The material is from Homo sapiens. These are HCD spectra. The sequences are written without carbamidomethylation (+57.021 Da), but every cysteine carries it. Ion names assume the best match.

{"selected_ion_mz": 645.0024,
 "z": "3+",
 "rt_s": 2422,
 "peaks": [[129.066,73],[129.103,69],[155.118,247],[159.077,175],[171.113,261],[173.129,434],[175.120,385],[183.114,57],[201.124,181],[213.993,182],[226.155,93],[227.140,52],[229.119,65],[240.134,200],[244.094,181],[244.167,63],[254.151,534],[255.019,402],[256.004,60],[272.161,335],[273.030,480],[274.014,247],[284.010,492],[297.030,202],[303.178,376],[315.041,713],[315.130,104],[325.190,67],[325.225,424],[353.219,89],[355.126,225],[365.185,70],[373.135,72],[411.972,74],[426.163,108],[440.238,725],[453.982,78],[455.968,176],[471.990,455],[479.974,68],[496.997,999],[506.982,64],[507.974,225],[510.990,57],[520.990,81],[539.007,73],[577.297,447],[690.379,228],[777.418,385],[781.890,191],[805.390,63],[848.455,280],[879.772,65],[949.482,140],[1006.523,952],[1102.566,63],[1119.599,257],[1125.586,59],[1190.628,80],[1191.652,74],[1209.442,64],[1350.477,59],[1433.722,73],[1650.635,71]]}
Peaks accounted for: 175.120 is y1; 303.178 is y2; 440.238 is y3; 577.297 is y4; 690.379 is y5; 777.418 is y6; 848.455 is y7; 949.482 is y8; 1006.523 is y9; 1119.599 is y10; 1190.628 is y11; 1433.722 is y13; 781.890 is y14^2; 171.113 is b2; 272.161 is b3; 1102.566 is y10-NH3; 254.151 is b3-H2O; 353.219 is b4-H2O; 244.167 is a3; 159.077 is GT internal; 173.129 is TV-CO internal; 183.114 is TV-H2O internal; 201.124 is TV internal; 229.119 is VE internal; 244.094 is DQ internal; 315.130 is DQA internal; 355.126 is EDQ-H2O internal; 373.135 is EDQ internal
Candidate: LGTVEDQALGTASLHHQR, 0.99
PTMs: none
Monoisotopic mass: 1931.9813 Da
Precursor mass error: +2.1 ppm
Backbone bonds with an ion: 15 of 17
Protein match: Potassium voltage-gated channel subfamily A member 5 (KCNA5, P22460)
Order not fixed by the main ion series: L1-G2, D6-Q7